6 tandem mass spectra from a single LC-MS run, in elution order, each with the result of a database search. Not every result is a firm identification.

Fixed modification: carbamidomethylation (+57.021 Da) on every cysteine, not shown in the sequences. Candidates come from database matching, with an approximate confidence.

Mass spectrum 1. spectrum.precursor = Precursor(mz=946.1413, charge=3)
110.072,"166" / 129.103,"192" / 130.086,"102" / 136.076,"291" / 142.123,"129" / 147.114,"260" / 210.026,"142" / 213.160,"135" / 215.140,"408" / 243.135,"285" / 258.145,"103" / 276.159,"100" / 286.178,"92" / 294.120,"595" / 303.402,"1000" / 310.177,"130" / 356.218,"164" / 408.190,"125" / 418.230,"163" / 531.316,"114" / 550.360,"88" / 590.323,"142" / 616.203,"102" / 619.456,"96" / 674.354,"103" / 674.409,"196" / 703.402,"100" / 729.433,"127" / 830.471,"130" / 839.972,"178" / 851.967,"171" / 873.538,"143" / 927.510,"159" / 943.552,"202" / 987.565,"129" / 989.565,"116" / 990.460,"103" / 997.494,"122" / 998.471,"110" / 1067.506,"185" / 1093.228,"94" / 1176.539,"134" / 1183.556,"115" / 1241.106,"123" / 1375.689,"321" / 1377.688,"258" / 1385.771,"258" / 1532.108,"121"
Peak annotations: 110.072 Imm-H | 129.103 y1-H2O | 130.086 y1-NH3 | 136.076 Imm-Y | 147.114 y1 | 215.140 a2 | 243.135 b2 | 310.177 y2 | 356.218 b3 | 590.323 b5 | 703.402 b6 | 998.471 y17++ | 1176.539 y10
Peptide: EIIYALHTHNVRPDSMGSYLNNYK isolated at M+1 (85%)
Chemical formula: C126H191N35O38S; Monoisotopic mass: 2834.3810 Da; Protein match: Protein NipSnap (Nipsnap, Q9VXK0); Stretches of unproven order: E1-I2, Y4-A5, T8-D14, S15-N22

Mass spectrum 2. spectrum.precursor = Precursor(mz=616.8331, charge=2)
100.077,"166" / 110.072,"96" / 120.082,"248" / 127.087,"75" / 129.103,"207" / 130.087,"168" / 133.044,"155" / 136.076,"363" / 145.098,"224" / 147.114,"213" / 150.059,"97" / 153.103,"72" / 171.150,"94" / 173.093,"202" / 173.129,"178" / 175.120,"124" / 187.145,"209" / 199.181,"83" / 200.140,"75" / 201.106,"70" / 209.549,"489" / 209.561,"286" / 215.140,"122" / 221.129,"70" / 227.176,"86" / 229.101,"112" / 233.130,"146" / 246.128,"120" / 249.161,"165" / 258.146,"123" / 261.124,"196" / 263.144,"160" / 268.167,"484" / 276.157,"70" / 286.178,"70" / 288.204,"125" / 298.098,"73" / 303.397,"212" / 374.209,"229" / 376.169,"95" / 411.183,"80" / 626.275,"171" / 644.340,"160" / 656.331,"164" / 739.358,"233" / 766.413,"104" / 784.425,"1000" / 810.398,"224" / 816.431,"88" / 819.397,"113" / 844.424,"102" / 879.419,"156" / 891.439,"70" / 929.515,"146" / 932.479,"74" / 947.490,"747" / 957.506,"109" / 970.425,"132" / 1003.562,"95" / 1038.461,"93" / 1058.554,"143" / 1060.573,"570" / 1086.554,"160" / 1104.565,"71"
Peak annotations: nothing assigned
Peptide: unidentified

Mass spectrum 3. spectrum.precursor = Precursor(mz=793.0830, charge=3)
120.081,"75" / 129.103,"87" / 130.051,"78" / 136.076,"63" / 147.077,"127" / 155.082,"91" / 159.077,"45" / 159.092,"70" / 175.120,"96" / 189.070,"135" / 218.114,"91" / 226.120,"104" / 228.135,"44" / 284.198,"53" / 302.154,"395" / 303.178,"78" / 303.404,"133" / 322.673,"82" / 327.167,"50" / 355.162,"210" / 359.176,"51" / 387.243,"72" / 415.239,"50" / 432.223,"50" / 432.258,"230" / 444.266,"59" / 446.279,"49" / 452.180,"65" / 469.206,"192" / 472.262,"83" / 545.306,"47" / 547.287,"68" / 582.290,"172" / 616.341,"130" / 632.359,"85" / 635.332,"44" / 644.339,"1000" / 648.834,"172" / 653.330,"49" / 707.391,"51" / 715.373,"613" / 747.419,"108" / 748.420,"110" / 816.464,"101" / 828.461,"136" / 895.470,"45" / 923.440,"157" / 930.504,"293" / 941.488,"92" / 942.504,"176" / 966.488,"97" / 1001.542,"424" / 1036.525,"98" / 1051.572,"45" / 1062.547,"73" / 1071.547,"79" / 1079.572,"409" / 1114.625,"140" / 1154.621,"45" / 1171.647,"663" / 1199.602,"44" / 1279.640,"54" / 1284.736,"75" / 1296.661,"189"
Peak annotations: 120.081 Imm-F | 136.076 Imm-Y | 155.082 internal PG | 159.092 Imm-W | 175.120 y1 | 226.120 internal PGA | 228.135 internal NL | 322.673 y6++ | 355.162 internal PGAE | 432.258 y4 | 446.279 b4 | 469.206 internal PGAEN | 547.287 y5 | 582.290 internal PGAENL | 632.359 b5 | 644.339 y6 | 648.834 y13++ | 715.373 y7 | 828.461 y8 | 942.504 y9 | 966.488 b8 | 1051.572 a9 | 1062.547 b9-NH3 | 1071.547 y10 | 1079.572 b9 | 1199.602 y12 | 1279.640 y13-NH3 | 1296.661 y13
Peptide: KFVAWYNGLPGAENLAPDLSGR isolated at M+2 (99%)
Chemical formula: C109H163N29O31; Monoisotopic mass: 2374.2070 Da; Protein match: NADPH:adrenodoxin oxidoreductase, mitochondrial (dare, Q9V3T9); Stretches of unproven order: K1-A4, Y6-G8, G11-A12, L19-G21

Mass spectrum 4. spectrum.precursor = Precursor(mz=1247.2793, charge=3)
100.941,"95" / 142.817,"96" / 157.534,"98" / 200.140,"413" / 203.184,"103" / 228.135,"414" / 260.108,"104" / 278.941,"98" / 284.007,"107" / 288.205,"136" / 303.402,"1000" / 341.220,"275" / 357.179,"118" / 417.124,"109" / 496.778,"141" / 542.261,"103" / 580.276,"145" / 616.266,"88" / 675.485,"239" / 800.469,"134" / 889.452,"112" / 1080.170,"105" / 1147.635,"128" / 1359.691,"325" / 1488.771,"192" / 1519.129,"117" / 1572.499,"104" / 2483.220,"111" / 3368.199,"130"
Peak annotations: 200.140 a2 | 228.135 b2 | 288.205 y2 | 341.220 b3 | 357.179 internal LQD | 800.469 y7 | 889.452 y16-NH3++
Peptide: NLIEPNFSGGYNQTTGYSSDTKDTTFVVGLQDLR isolated at M+2 (55%)

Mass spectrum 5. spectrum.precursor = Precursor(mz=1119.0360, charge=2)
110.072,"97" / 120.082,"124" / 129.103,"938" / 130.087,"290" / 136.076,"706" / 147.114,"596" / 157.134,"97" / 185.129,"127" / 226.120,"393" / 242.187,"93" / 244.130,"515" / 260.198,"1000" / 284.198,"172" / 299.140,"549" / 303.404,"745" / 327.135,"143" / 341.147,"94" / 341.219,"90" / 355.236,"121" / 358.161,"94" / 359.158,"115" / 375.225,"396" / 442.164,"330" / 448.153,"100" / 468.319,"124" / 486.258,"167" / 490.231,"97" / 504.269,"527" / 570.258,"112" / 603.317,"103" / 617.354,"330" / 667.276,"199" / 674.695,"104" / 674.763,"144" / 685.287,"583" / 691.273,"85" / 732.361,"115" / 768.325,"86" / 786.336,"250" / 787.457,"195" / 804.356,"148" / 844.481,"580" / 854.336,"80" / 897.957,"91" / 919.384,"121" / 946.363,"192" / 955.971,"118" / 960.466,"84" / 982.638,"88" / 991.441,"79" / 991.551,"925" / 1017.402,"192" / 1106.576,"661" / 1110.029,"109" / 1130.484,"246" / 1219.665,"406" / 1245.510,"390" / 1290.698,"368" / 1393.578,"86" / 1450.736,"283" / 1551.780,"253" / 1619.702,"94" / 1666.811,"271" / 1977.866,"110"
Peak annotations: 120.082 Imm-F | 129.103 y1-H2O | 130.087 y1-NH3 | 136.076 Imm-Y | 147.114 y1 | 157.134 internal AL-CO | 185.129 internal AL | 242.187 y2-H2O | 244.130 internal DK | 260.198 y2 | 284.198 internal GLI | 299.140 a2 | 327.135 b2 | 341.219 internal GGLI | 358.161 internal IED | 359.158 internal DKD | 375.225 y3 | 442.164 b3 | 448.153 internal DTCA | 486.258 y4-H2O | 504.269 y4 | 570.258 b4 | 617.354 y5 | 667.276 b5-H2O | 685.287 b5 | 768.325 b6-H2O | 786.336 b6 | 787.457 y7 | 844.481 y8 | 897.957 y16++ | 946.363 b7 | 991.551 y9 | 1017.402 b8 | 1106.576 y10 | 1110.029 prec-NH3++ | 1130.484 b9 | 1219.665 y11 | 1245.510 b10 | 1290.698 y12 | 1450.736 y13 | 1551.780 y14 | 1619.702 b14 | 1666.811 y15
Peptide: YYDKDTCALDFGGLIEDLK isolated at M+1 (99%)
Chemical formula: C100H150N22O34S; Monoisotopic mass: 2235.0406 Da; Stretches of unproven order: G13-L14

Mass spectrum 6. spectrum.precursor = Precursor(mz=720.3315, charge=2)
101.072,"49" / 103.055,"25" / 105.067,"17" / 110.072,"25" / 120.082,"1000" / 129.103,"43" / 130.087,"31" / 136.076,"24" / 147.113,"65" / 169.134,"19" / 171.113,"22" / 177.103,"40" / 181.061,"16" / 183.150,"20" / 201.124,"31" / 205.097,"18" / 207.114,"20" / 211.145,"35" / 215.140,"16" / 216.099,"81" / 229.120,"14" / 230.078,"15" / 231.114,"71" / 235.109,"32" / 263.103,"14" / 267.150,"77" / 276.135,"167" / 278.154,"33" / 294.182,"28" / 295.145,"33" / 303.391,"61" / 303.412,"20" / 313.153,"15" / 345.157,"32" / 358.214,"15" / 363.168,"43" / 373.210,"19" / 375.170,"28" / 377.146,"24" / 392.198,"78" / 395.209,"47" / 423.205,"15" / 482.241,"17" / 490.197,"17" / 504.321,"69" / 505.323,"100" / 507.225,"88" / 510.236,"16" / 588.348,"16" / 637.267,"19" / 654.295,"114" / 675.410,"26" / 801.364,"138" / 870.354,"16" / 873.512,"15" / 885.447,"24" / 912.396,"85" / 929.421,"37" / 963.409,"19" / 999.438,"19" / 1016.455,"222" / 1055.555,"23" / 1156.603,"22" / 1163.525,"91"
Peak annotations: 101.072 a2 | 120.082 Imm-F | 129.103 y1-H2O | 130.087 y1-NH3 | 147.113 y1 | 177.103 internal GF-CO | 205.097 internal GF | 207.114 internal FS-CO | 216.099 internal SQ | 230.078 internal DN | 235.109 internal FS | 263.103 internal FD | 267.150 internal FF-CO | 276.135 b3 | 278.154 y2 | 295.145 internal FF | 345.157 internal FSQ-H2O | 363.168 internal FSQ | 375.170 y3-NH3 | 377.146 internal FDN | 392.198 y3 | 395.209 a4 | 423.205 b4 | 482.241 a5 | 490.197 y4-NH3 | 507.225 y4 | 510.236 b5 | 637.267 y5-NH3 | 654.295 y5 | 801.364 y6 | 912.396 y7-NH3 | 929.421 y7 | 1016.455 y8 | 1163.525 y9
Peptide: AGFFSQFFDNMK isolated at M+1 (99%)
Chemical formula: C68H91N15O18S; Monoisotopic mass: 1437.6387 Da; Stretches of unproven order: A1-F3

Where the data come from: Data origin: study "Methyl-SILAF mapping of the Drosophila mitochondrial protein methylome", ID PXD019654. Sample: Drosophila melanogaster. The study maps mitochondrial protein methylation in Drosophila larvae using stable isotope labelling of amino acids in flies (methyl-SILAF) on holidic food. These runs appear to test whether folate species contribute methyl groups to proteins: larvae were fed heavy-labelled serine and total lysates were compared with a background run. Digestion: trypsin. The spectra were recorded with HCD fragmentation.